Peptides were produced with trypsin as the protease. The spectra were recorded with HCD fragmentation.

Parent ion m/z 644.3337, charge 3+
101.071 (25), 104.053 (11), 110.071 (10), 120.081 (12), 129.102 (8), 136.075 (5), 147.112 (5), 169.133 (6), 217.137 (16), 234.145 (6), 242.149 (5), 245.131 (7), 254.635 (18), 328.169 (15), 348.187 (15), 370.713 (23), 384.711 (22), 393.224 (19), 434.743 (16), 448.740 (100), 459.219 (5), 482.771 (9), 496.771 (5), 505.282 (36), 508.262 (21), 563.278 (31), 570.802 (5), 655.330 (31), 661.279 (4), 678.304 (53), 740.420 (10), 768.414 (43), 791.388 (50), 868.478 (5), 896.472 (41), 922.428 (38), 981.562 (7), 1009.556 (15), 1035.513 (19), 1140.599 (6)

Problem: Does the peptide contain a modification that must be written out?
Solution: No, none to report.

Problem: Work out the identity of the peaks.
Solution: 147.112 y1, 234.145 y2, 348.187 y3, 563.278 y5, 678.304 y6, 791.388 y7, 922.428 y8, 1035.513 y9, 508.262 b4, 254.635 b4^2, 655.330 b5, 328.169 b5^2, 768.414 b6, 384.711 b6^2, 896.472 b7, 448.740 b7^2, 1009.556 b8, 505.282 b8^2, 1140.599 b9, 570.802 b9^2, 129.102 y1-18, 459.219 y4-17, 661.279 y6-17, 496.771 b8-17^2, 740.420 a6, 868.478 a7, 981.562 a8, 217.137 internal LM-28, 242.149 internal LQ, 245.131 internal LM, 101.071 imm(Q), 104.053 imm(M), 110.071 imm(H), 120.081 imm(F)

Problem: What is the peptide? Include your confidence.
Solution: HRVDFLQLMIDSQNSK (very strong)